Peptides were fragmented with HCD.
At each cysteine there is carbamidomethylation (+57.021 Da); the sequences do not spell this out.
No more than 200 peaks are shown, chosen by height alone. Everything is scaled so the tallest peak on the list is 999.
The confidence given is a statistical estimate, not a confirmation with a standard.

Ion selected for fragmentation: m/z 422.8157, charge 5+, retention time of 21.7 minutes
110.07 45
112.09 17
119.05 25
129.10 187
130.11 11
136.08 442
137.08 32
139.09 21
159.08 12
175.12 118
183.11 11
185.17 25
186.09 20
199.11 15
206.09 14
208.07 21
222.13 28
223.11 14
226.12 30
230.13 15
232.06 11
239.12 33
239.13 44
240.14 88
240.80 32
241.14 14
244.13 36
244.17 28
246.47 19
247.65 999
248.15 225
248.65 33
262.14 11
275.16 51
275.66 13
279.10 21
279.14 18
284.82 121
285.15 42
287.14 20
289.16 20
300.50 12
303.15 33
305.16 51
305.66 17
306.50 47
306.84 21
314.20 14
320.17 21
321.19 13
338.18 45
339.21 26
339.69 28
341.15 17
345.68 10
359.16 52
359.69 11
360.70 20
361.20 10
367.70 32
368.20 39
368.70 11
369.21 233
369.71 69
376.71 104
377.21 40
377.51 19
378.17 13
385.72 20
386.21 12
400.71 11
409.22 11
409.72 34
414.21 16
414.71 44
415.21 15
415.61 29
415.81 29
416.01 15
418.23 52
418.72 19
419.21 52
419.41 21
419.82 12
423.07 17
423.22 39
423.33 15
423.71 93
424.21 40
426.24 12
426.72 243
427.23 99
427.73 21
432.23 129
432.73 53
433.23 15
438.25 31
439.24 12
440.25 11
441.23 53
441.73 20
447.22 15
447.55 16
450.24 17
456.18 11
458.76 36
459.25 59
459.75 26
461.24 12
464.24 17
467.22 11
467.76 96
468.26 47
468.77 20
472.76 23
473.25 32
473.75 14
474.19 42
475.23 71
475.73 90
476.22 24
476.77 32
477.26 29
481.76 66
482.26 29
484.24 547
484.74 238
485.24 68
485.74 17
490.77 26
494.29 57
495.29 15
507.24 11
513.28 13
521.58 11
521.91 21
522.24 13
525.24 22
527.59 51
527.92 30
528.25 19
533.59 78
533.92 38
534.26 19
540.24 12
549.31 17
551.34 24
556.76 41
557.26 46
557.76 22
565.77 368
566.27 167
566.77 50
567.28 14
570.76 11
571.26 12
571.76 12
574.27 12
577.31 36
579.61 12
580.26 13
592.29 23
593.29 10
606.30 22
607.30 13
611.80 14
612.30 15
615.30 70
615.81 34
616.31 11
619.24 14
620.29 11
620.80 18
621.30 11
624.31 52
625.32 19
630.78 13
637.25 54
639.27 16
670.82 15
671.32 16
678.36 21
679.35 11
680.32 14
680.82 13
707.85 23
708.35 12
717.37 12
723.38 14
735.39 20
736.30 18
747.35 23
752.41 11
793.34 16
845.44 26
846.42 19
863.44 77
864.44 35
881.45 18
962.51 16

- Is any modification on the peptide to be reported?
  No, there is none to report.

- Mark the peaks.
  y1 at 175.12 | y3 at 494.29 | y3²⁺ at 247.65 | y4²⁺ at 305.16 | y5²⁺ at 369.21 | y5³⁺ at 246.47 | y6²⁺ at 426.72 | y6³⁺ at 284.82 | y7²⁺ at 484.24 | y8²⁺ at 565.77 | y8³⁺ at 377.51 | y9²⁺ at 615.30 | y11²⁺ at 707.85 | b8 at 881.45 | b8²⁺ at 441.23 | b9²⁺ at 490.77 | y2-NH3 at 314.20 | y3-NH3 at 477.26 | y3-NH3²⁺ at 239.13 | y4-NH3 at 592.29 | y5-NH3²⁺ at 360.70 | y7-H2O²⁺ at 475.23 | y7-NH3²⁺ at 475.73 | y8-H2O²⁺ at 556.76 | y8-NH3²⁺ at 557.26 | y9-H2O²⁺ at 606.30 | y10-NH3²⁺ at 670.82 | b2-H2O at 240.14 | b3-H2O at 339.21 | b4-H2O at 440.25 | b5-H2O at 577.31 | b5-H2O²⁺ at 289.16 | b6-H2O at 678.36 | b6-H2O²⁺ at 339.69 | b7-H2O at 735.39 | b7-H2O²⁺ at 368.20 | b8-H2O at 863.44 | b8-H2O²⁺ at 432.23 | b9-H2O at 962.51 | b9-H2O²⁺ at 481.76 | b11-H2O²⁺ at 620.80 | p-H2O⁵⁺ at 419.21 | p-NH3⁵⁺ at 419.41 | TG internal at 159.08 | GQ internal at 186.09 | TH internal at 239.12 | DK internal at 244.13 | YD internal at 279.10 | TGQ internal at 287.14 | YR internal at 320.17 | VTH internal at 338.18 | DDK internal at 359.16 | VYD internal at 378.17 | DDKD internal at 474.19 | imm(H) at 110.07 | imm(R-NH3) at 112.09 | imm(Y) at 136.08 | imm(Y)+i at 137.08 | b2-H2O+i at 241.14 | y3²⁺+i at 248.15 | y3²⁺+2i at 248.65 | y6³⁺+i at 285.15 | y4²⁺+i at 305.66 | y5-NH3²⁺+i at 361.20 | b7-H2O²⁺+i at 368.70 | y5²⁺+i at 369.71 | y6²⁺+i at 427.23 | y6²⁺+2i at 427.73 | b8-H2O²⁺+i at 432.73 | b8-H2O²⁺+2i at 433.23 | b8²⁺+i at 441.73 | y7-NH3²⁺+i at 476.22 | b9-H2O²⁺+i at 482.26 | y7²⁺+i at 484.74 | y7²⁺+2i at 485.24 | y7²⁺+3i at 485.74 | y3+i at 495.29 | y8-NH3²⁺+i at 557.76 | y8²⁺+i at 566.27 | y8²⁺+2i at 566.77 | y8²⁺+3i at 567.28 | y4-NH3+i at 593.29 | y9²⁺+i at 615.81 | y9²⁺+2i at 616.31 | b11-H2O²⁺+i at 621.30 | y10-NH3²⁺+i at 671.32 | y11²⁺+i at 708.35 | b8-H2O+i at 864.44

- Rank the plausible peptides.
  * EKVTHTGQVYDDKDYRR [0.99]

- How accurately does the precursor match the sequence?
  The expected m/z is 422.8121, making the error +8.6 ppm.